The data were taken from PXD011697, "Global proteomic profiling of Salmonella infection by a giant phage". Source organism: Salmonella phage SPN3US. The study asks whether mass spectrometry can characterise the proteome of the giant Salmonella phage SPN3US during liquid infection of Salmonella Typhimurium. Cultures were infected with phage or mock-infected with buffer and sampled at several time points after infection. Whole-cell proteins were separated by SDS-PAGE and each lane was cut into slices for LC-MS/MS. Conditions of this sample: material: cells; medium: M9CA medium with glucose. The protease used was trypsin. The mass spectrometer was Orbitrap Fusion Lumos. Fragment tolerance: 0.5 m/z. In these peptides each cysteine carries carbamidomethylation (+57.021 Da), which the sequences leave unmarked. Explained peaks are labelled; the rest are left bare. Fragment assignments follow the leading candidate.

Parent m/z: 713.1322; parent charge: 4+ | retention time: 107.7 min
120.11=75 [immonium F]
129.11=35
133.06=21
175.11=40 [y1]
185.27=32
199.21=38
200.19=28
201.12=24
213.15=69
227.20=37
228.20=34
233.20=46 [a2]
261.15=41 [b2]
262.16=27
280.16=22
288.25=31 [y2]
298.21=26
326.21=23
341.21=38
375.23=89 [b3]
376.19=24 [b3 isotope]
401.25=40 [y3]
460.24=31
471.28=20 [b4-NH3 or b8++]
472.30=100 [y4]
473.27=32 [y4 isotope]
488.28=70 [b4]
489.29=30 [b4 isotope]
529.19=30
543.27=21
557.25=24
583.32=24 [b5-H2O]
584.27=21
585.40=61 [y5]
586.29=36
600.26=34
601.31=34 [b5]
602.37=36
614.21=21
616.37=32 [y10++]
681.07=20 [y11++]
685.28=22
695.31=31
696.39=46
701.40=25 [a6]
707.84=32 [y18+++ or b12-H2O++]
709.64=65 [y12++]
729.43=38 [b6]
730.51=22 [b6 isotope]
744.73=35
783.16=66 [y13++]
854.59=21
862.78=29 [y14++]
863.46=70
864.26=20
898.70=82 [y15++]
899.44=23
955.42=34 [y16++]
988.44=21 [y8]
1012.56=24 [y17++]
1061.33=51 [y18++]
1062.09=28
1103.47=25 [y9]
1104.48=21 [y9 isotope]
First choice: LFNLIQPDIACFGEKDFQQLALIR (0.99)
Mods: only the fixed ones
Calculated mass: 2848.4946 Da
Bonds covered: 20 of 23
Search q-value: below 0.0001